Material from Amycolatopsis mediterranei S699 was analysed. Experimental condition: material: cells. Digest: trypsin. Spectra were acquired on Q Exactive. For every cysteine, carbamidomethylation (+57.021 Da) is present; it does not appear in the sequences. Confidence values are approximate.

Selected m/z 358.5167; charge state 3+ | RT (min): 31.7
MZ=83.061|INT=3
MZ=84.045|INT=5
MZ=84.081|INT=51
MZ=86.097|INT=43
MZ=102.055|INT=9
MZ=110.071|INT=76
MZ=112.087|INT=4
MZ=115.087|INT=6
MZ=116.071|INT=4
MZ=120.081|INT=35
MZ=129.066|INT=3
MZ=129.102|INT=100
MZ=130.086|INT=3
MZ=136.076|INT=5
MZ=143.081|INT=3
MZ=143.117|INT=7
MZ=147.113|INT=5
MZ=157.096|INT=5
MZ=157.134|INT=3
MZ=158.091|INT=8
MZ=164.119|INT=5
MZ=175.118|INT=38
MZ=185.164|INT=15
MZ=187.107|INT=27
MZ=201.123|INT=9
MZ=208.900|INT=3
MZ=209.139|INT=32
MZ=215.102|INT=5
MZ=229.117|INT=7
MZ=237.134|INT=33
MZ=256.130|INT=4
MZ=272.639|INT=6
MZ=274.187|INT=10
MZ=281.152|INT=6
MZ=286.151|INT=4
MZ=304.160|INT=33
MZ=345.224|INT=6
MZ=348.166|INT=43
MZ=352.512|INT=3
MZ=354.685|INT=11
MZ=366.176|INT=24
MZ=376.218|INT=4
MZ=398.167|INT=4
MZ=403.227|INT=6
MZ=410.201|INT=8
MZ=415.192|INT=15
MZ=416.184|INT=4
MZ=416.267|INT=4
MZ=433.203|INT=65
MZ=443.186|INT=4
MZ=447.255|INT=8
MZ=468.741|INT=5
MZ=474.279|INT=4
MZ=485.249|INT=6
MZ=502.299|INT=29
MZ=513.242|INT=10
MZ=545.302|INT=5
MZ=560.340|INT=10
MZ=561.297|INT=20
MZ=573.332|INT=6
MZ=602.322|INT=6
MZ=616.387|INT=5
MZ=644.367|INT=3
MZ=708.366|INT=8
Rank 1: HVEFKEER (0.99)
Modifications: none | Chemical formula: C47H72N14O15 | Monoisotopic mass: 1072.5302 Da | Share of listed intensity explained: 61% | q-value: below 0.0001 | Species: Amycolatopsis mediterranei | Precursor neutral mass: 1072.528 Da | Order not fixed by the main ion series: none
Fragment ions:
MZ=83.061|INT=3 unassigned
MZ=84.045|INT=5 E-H2O immonium
MZ=84.081|INT=51 K-NH3 immonium
MZ=86.097|INT=43 unassigned
MZ=102.055|INT=9 E immonium
MZ=110.071|INT=76 H immonium
MZ=112.087|INT=4 R-NH3 immonium
MZ=115.087|INT=6 unassigned
MZ=116.071|INT=4 unassigned
MZ=120.081|INT=35 F immonium
MZ=129.066|INT=3 unassigned
MZ=129.102|INT=100 unassigned
MZ=130.086|INT=3 unassigned
MZ=136.076|INT=5 unassigned
MZ=143.081|INT=3 unassigned
MZ=143.117|INT=7 unassigned
MZ=147.113|INT=5 unassigned
MZ=157.096|INT=5 unassigned
MZ=157.134|INT=3 unassigned
MZ=158.091|INT=8 y1-NH3
MZ=164.119|INT=5 unassigned
MZ=175.118|INT=38 y1
MZ=185.164|INT=15 unassigned
MZ=187.107|INT=27 unassigned
MZ=201.123|INT=9 int VE-CO
MZ=208.900|INT=3 unassigned
MZ=209.139|INT=32 a2
MZ=215.102|INT=5 unassigned
MZ=229.117|INT=7 int VE
MZ=237.134|INT=33 b2
MZ=256.130|INT=4 unassigned
MZ=272.639|INT=6 y4-NH3 2+
MZ=274.187|INT=10 unassigned
MZ=281.152|INT=6 y4 2+
MZ=286.151|INT=4 y2-H2O
MZ=304.160|INT=33 y2
MZ=345.224|INT=6 unassigned
MZ=348.166|INT=43 b3-H2O
MZ=352.512|INT=3 parent-H2O 3+
MZ=354.685|INT=11 y5 2+
MZ=366.176|INT=24 b3
MZ=376.218|INT=4 unassigned
MZ=398.167|INT=4 unassigned
MZ=403.227|INT=6 unassigned
MZ=410.201|INT=8 y6-H2O 2+
MZ=415.192|INT=15 y3-H2O
MZ=416.184|INT=4 unassigned
MZ=416.267|INT=4 unassigned
MZ=433.203|INT=65 y3
MZ=443.186|INT=4 unassigned
MZ=447.255|INT=8 unassigned
MZ=468.741|INT=5 y7 2+
MZ=474.279|INT=4 unassigned
MZ=485.249|INT=6 a4
MZ=502.299|INT=29 unassigned
MZ=513.242|INT=10 b4
MZ=545.302|INT=5 unassigned
MZ=560.340|INT=10 unassigned
MZ=561.297|INT=20 y4
MZ=573.332|INT=6 unassigned
MZ=602.322|INT=6 unassigned
MZ=616.387|INT=5 unassigned
MZ=644.367|INT=3 unassigned
MZ=708.366|INT=8 y5